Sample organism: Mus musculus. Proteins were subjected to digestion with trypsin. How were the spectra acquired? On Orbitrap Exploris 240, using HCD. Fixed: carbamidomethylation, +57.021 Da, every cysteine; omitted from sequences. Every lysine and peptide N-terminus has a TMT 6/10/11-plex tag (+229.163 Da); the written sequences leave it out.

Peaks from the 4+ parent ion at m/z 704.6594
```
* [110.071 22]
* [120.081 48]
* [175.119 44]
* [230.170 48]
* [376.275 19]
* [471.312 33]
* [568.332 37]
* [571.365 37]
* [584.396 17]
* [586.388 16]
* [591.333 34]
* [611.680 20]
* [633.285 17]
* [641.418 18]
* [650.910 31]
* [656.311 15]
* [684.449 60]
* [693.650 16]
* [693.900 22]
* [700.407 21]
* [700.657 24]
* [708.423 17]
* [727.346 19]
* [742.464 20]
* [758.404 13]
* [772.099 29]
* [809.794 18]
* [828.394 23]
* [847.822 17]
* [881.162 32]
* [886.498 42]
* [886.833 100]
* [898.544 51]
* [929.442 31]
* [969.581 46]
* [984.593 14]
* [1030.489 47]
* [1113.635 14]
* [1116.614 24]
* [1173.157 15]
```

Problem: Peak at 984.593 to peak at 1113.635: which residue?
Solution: The gap equals 129.042 and corresponds to glutamate (E), which has a residue mass of 129.043.

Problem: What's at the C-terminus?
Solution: Arginine (R).

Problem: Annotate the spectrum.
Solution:
y1	175.119
tag ion	230.170
b3	471.312
y12 3+	568.332
b4	584.396
y8 2+	586.388
b5	641.418
y9 2+	650.910
p-NH3 4+	700.407
p-NH3 4+ iso1	700.657
y10 2+	708.423
b6	742.464
b12 2+	758.404
b17 3+	772.099
b18 3+	809.794
b8	984.593
b9	1113.635
y17 2+	1116.614
y18 2+	1173.157

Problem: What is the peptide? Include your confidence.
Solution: AGLLGTLEEMRDEKLAQLITR
Confidence: confident, 99%
Runners-up: nothing close

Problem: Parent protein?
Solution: Myosin-4 (Myh4, Q5SX39), residues 771 to 791.